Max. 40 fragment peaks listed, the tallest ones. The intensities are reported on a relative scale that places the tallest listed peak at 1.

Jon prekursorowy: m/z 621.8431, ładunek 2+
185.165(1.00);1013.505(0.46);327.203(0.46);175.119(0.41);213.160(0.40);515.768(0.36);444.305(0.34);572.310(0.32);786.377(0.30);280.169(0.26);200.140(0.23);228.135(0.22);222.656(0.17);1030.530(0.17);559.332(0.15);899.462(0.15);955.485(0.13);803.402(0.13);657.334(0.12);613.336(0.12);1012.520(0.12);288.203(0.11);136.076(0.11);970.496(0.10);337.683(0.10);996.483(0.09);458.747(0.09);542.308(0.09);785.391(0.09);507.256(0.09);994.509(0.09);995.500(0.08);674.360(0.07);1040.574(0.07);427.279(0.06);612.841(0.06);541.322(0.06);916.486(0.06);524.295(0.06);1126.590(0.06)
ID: VINIEDDRIR 99%
PTMs: none
Molecular formula: C52H91N17O18
Precursor error: -0.9 ppm
Explained intensity: 87%
Cleavages seen: 9 of 9
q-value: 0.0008
Neutral mass: 1241.672 Da
Assignments:
175.119	y1
288.203	y2
444.305	y3
559.332	y4
674.360	y5
337.683	y5^2
803.402	y6
916.486	y7
458.747	y7^2
1030.530	y8
515.768	y8^2
572.310	y9^2
213.160	b2
327.203	b3
955.485	b8
427.279	y3-NH3
541.322	y4-H2O
542.308	y4-NH3
657.334	y5-NH3
785.391	y6-H2O
786.377	y6-NH3
899.462	y7-NH3
1012.520	y8-H2O
1013.505	y8-NH3
507.256	y8-NH3^2
1126.590	y9-NH3
185.165	a2
612.841	precursor-H2O^2
613.336	precursor-NH3^2
200.140	IN-CO internal
228.135	IN internal

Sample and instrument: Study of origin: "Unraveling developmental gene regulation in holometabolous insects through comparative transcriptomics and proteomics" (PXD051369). Organism(s): Bombyx mori. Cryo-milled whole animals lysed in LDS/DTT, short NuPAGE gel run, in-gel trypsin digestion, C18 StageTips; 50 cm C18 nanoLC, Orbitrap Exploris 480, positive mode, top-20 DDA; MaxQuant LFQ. The sample: material: whole animal; time: egg, freshly laid (white); stage: egg. Proteolysis: trypsin. Fragmentation by HCD; spectra measured on Orbitrap Exploris 480.